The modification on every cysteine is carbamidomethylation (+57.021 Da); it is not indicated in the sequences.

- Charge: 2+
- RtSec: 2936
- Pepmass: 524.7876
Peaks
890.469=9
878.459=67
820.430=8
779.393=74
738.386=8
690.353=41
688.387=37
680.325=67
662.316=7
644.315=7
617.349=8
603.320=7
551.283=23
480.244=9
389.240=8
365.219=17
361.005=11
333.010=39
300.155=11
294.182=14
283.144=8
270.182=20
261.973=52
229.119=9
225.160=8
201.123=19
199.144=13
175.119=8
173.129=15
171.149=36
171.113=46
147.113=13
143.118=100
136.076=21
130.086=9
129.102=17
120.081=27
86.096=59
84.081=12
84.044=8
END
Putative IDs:
#1 AVVVEADAFK: 99%
PTMs: none
Monoisotopic mass: 1047.5601 Da
Precursor error: +0.6 ppm
Matched intensity: 63%
Species: Pisum sativum
Neutral mass: 1047.561 Da
Annotated peaks: 84.044 is immonium E-H2O, 84.081 is immonium K-NH3, 120.081 is immonium F, 129.102 is y1-H2O, 130.086 is y1-NH3, 143.118 is a2, 147.113 is y1, 171.113 is b2, 171.149 is internal VV-CO, 199.144 is internal VV, 201.123 is internal VE-CO, 229.119 is internal VE, 270.182 is b3, 294.182 is y2, 300.155 is internal VEA, 365.219 is y3, 480.244 is y4, 551.283 is y5, 662.316 is y6-H2O, 680.325 is y6, 779.393 is y7, 878.459 is y8

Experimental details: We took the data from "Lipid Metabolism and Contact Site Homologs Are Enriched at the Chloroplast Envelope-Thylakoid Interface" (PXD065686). The sample originates from Lathyrus oleraceus. Experimental condition: material: chloroplast membrane fraction; extract: sucrose gradient membrane fraction, in-gel tryptic digest. Enzyme: trypsin. Measurements were performed with Orbitrap Eclipse as the instrument.